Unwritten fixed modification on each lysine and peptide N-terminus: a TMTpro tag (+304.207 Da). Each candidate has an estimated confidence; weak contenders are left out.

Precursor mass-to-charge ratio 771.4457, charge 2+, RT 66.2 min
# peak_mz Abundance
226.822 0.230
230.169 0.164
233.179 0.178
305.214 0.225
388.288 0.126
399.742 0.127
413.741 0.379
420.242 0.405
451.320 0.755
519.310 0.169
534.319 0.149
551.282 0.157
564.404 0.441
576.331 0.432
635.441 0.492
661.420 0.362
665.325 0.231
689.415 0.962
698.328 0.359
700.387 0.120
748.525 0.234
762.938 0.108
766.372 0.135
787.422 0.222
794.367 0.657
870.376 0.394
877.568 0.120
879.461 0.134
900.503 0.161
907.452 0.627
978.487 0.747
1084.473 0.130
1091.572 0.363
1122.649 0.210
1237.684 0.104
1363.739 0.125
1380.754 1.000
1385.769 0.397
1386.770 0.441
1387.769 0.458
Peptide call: DMNELALK
Confidence: near certain, 99%
Next best: n/a
Formula: C55[13C]14H118N12[15N]4O20S
Theoretical neutral mass: 1540.8780 Da
Error: -0.8 ppm
Explained intensity: 46%
Cleavages seen: 7 of 7
Protein: RNA methyltransferase, TrmH family, group (Bd2995, Q6MIZ9)
Residues: 90-97
Precursor neutral mass: 1540.877 Da
Residues whose order the peaks leave open: none
Identified fragments:
m/z 305.214: tag ion
m/z 420.242: b1
m/z 451.320: y1
m/z 551.282: b2
m/z 564.404: y2
m/z 635.441: y3
m/z 665.325: b3
m/z 748.525: y4
m/z 762.938: p-NH3(2+)
m/z 766.372: a4
m/z 794.367: b4
m/z 877.568: y5
m/z 879.461: a5
m/z 907.452: b5
m/z 978.487: b6
m/z 1091.572: b7
m/z 1122.649: y7
Further peaks fit a co-eluting peptide: VDGLHYFSDNKDVDGDQTYMR, 4+, precursor 771.63. Ions: b2 519.310, b3 576.331, b4 689.415, y5 698.328, y7 870.376, y9 1084.473

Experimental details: Sample source (organism): Bdellovibrio bacteriovorus HD100. The sample: strain: HD100 and K-12 MG1655; material: cell pellet; genotype: wild type; medium: Ca/HEPES buffer. The enzyme used for digestion was trypsin. Mass spectrometer: Orbitrap Fusion Lumos.